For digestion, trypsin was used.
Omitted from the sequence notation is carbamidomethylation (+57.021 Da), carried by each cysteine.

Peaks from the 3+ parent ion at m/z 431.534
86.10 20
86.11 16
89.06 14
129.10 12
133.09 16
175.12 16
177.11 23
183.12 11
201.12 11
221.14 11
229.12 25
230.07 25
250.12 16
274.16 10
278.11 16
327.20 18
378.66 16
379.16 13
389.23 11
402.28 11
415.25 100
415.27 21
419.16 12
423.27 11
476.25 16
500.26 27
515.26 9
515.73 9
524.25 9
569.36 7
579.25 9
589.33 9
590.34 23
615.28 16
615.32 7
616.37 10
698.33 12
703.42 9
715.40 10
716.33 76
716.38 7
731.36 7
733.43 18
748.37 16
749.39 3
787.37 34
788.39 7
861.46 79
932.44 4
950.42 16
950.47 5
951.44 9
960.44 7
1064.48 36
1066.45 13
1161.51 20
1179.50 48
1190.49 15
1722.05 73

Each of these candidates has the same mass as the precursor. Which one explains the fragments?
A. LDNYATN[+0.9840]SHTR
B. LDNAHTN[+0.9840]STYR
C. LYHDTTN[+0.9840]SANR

Candidate A. Matched b and y ion counts: 9 for A, 5 for B and 2 for C.

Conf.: 99%
Fragment matches: 175.12 = y1, 500.26 = y4, 615.28 = y5, 716.33 = y6, 787.37 = y7, 950.42 = y8, 1064.48 = y9, 1179.50 = y10, 229.12 = b2, 698.33 = y6-H2O, 932.44 = y8-H2O, 1161.51 = y10-H2O, 201.12 = a2, 86.10 = immonium L/I